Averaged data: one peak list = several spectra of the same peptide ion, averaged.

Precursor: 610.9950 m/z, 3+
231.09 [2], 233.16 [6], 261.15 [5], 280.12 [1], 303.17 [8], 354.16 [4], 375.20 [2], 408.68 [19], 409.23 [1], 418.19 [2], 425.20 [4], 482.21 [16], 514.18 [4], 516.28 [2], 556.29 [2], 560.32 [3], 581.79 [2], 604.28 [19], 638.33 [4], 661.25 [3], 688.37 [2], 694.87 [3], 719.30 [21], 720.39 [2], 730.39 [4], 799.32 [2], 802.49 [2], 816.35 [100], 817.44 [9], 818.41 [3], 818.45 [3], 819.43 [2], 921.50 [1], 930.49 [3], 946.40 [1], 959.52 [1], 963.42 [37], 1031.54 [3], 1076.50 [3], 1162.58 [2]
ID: EELALLMTLEQGKPMK 99%
Chemical formula: C80H139N19O25S2
What each peak is:
231.09: a2
354.16: b3-H2O
375.20: y3
425.20: b4-H2O
516.28: y9++
556.29: b5
560.32: y5
581.79: y10++
638.33: y11++
688.37: y6
694.87: y12++
730.39: y13++
930.49: y8
1031.54: y9
1162.58: y10

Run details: The sample comes from Zea mays. Tandem mass spectra were obtained by CID.